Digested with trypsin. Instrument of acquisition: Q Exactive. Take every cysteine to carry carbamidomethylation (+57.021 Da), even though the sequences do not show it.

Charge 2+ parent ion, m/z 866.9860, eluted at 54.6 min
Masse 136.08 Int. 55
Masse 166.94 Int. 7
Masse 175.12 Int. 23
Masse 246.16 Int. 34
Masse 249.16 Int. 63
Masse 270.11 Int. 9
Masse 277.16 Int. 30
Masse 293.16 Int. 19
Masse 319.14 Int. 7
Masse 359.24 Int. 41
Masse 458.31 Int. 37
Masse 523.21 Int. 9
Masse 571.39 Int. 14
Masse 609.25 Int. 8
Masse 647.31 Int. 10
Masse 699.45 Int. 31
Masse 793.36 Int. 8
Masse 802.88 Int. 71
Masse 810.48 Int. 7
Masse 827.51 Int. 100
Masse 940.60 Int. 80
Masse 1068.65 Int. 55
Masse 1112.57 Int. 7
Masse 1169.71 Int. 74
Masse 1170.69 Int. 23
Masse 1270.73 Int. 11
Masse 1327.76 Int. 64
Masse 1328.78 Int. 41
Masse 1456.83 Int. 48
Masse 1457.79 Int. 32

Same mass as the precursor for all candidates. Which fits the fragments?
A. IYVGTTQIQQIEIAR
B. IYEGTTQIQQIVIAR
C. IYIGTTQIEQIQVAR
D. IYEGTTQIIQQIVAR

Chosen: B (IYEGTTQIQQIVIAR). Matches (b and y ions) = 5 for A, 15 for B, 4 for C and 12 for D.

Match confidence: firm, 99%
Peak assignments: 827.51 y7 | 940.60 y8 | 1169.71 y10 | 1327.76 y12 | 249.16 a2 | 136.08 Y immonium | 1068.65 y9 | 1456.83 y13 | 359.24 y3 | 458.31 y4 | 246.16 y2 | 699.45 y6 | 277.16 b2 | 175.12 y1 | 571.39 y5 | 1270.73 y11 | 647.31 b6-H2O | 793.36 b7 | 810.48 y7-NH3